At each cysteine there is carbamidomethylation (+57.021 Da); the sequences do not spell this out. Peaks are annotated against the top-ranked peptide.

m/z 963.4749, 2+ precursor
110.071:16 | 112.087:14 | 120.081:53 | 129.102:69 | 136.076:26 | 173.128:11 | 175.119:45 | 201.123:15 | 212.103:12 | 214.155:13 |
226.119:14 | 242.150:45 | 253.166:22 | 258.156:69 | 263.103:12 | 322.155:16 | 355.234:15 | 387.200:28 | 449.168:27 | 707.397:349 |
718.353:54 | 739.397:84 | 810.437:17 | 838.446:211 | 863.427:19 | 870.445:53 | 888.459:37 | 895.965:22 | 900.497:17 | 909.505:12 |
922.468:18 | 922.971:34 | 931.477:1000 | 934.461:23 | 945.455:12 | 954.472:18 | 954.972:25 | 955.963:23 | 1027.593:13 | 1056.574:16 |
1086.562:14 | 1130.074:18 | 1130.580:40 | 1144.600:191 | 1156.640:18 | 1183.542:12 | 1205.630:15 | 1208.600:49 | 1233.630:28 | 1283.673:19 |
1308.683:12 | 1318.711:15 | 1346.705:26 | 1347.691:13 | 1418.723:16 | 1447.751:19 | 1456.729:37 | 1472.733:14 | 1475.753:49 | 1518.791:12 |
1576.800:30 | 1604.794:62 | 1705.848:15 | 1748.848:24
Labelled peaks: 175.12 = y1 +R, 322.16 = y2 +M[Oxidation], 1208.60 = y10, 739.40 = y12^2 +LR, 870.45 = y14^2 +FD, 449.17 = b4, 718.35 = b6 +LR, 1086.56 = b10, 1233.63 = b11 +F, 1346.71 = b12 +L, 1475.75 = b13 +E, 1604.79 = b14 +E, 258.16 = y2-64, 387.20 = y3-64, 863.43 = y7-64, 934.46 = y8-64, 1144.60 = y10-64, 707.40 = y12-64^2, 838.45 = y14-64^2, 1205.63 = a11, 1318.71 = a12, 1447.75 = a13, 1576.80 = a14, 931.48 = precursor-64^2, 954.47 = precursor-18^2, 954.97 = precursor-17^2, 112.09 = immonium R-17, 120.08 = immonium F, 1347.69 = b12 13C
Ranked matches:
* ADFDLRPIASFLEEM[Oxidation]R: 99%
Error: -0.0 ppm; Intensity explained: 78%; Cleavages seen: 9 of 15; Observed mass: 1924.935 Da

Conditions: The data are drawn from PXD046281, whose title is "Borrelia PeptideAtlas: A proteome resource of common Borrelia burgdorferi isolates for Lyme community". The sample originates from Borreliella burgdorferi.